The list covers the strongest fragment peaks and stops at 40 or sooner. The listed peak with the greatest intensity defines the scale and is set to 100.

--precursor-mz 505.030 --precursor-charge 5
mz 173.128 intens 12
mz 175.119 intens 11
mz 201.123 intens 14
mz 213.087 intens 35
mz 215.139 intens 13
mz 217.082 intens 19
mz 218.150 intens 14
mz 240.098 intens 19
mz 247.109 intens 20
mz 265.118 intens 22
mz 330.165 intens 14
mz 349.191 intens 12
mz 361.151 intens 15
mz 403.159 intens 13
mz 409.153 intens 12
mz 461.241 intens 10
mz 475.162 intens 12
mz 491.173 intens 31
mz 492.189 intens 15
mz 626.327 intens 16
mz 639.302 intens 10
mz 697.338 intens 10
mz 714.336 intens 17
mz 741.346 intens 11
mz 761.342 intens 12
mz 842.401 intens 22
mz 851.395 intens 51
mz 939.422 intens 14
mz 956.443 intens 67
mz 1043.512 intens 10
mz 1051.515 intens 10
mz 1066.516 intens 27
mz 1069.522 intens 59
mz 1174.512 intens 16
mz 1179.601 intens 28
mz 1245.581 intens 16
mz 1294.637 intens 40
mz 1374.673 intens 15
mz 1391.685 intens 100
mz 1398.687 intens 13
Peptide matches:
#1 MNYTAEQEYPDLSKHNNHMAK | 0.99
Monoisotopic mass: 2520.1162 Da
Precursor neutral mass: 2520.114 Da
Order not shown by the fragments: M1-Y3, T4-Q7, E8-Y9, S13-K14, N16-H18, A20-K21
Annotation:
mz 173.128 intens 12 ?
mz 175.119 intens 11 ?
mz 201.123 intens 14 y2-17
mz 213.087 intens 35 internal PD
mz 215.139 intens 13 ?
mz 217.082 intens 19 ?
mz 218.150 intens 14 y2
mz 240.098 intens 19 ?
mz 247.109 intens 20 internal YT-18
mz 265.118 intens 22 internal YT
mz 330.165 intens 14 ?
mz 349.191 intens 12 y3
mz 361.151 intens 15 ?
mz 403.159 intens 13 ?
mz 409.153 intens 12 b3
mz 461.241 intens 10 ?
mz 475.162 intens 12 ?
mz 491.173 intens 31 ?
mz 492.189 intens 15 b4-18
mz 626.327 intens 16 ?
mz 639.302 intens 10 y11-17^2
mz 697.338 intens 10 ?
mz 714.336 intens 17 y6
mz 741.346 intens 11 ?
mz 761.342 intens 12 ?
mz 842.401 intens 22 y14^2
mz 851.395 intens 51 y7
mz 939.422 intens 14 ?
mz 956.443 intens 67 ?
mz 1043.512 intens 10 ?
mz 1051.515 intens 10 ?
mz 1066.516 intens 27 y9
mz 1069.522 intens 59 ?
mz 1174.512 intens 16 ?
mz 1179.601 intens 28 y10
mz 1245.581 intens 16 ?
mz 1294.637 intens 40 y11
mz 1374.673 intens 15 y12-17
mz 1391.685 intens 100 y12
mz 1398.687 intens 13 ?

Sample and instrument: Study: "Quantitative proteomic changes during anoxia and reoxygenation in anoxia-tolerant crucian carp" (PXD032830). The sample was digested using trypsin. Spectrometer: Q Exactive.